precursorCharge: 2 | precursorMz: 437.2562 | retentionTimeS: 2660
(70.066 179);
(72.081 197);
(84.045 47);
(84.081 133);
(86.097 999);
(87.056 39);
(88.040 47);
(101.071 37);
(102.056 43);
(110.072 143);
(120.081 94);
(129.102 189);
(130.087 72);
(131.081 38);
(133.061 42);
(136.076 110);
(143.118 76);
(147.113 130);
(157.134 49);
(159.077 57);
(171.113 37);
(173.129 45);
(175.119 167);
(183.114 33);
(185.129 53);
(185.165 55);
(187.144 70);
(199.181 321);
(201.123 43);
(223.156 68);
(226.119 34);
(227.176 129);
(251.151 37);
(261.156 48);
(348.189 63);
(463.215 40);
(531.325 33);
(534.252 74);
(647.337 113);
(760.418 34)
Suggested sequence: ILLADSNK (secure)
Modifications: none | Chemical formula: C38H68N10O13 | Calculated mass: 872.4967 Da | From protein: Exportin-2 (xpo-2, Q965V4) | Taxon: Caenorhabditis elegans | Neutral mass: 872.498 Da | Residues whose order the peaks leave open: none
Assigned peaks:
  147.113 y(1)
  261.156 y(2)
  348.189 y(3)
  463.215 y(4)
  534.252 y(5)
  647.337 y(6)
  760.418 y(7)
  227.176 b(2)
  129.102 y(1)-H2O
  130.087 y(1)-NH3
  199.181 a(2)
  157.134 internal-LA-CO
  185.129 internal-LA
  84.081 imm(K-NH3)
  86.097 imm(L/I)
  87.056 imm(N)
  88.040 imm(D)

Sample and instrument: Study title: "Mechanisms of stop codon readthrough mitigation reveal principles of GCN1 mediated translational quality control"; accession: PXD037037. Species listed for the study: Caenorhabditis elegans and Homo sapiens. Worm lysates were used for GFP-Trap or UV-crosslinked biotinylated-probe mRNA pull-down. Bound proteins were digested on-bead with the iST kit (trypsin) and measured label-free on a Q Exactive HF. The proteins had been digested by trypsin. Fragmentation was carried out by HCD, with Q Exactive HF as the instrument.